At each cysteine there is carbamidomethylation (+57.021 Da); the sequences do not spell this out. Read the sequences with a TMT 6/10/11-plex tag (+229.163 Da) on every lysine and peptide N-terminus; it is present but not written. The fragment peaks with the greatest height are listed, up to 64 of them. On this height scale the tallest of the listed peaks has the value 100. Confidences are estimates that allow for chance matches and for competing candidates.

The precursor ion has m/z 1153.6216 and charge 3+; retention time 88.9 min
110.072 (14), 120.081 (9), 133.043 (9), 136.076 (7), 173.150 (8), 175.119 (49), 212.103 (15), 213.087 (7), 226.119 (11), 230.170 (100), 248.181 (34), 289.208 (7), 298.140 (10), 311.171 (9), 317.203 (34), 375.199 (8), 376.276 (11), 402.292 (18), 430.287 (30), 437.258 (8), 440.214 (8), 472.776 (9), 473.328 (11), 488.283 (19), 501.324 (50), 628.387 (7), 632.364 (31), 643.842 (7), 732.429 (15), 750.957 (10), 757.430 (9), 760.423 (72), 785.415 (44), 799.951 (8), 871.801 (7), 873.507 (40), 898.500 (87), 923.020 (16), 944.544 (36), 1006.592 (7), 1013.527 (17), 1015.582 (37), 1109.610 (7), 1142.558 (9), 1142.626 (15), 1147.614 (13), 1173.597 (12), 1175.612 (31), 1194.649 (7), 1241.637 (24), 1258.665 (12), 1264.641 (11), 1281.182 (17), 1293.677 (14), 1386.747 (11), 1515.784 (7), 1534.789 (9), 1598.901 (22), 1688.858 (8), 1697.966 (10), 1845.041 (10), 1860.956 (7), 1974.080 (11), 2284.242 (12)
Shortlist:
1. SIAMQIAACPNVEFVKVEDIPAEIAER, probability 99%
Elemental formula: C147[13C]8H254N36[15N]2O46S2
Mass error: +2.2 ppm
Intensity explained: 80%
Bond coverage: 20 of 26
Protein's organism: Synechococcus elongatus
Residues the ladder does not order: P10-V12, V17-E18, P21-E23, A25-E26
Assignments:
120.081 → imm. F
133.043 → imm. C(cam)
175.119 → y1
212.103 → internal PN
230.170 → whole tag
289.208 → a1
298.140 → internal PAE
311.171 → internal PNV
317.203 → b1
375.199 → y3
402.292 → a2
430.287 → b2
440.214 → internal PNVE
473.328 → a3
488.283 → y4
501.324 → b3
632.364 → b4
732.429 → a5
760.423 → b5
785.415 → y7
799.951 → y12(2+)
873.507 → b6
898.500 → y8
923.020 → y14(2+)
944.544 → b7
1013.527 → y9
1015.582 → b8
1109.610 → b16(2+)
1142.626 → y18(2+)
1147.614 → prec-18(3+)
1175.612 → b9
1241.637 → y11
1281.182 → b19(2+)
1293.677 → y21(2+)
1598.901 → y12
1697.966 → y13
1845.041 → y14
1860.956 → b15
1974.080 → y15
2284.242 → y18

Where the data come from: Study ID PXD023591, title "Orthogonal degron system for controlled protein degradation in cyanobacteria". The sample is from Synechococcus elongatus PCC 7942 = FACHB-805. Sample details: strain: PCC 7942; method: TMT labelling, nanoLC-MS/MS Q Exactive HF-X, HCD DDA; mixed conditions: uninduced, 2 h induced, 4 h induced degron system (3 replicates each). Digested with trypsin.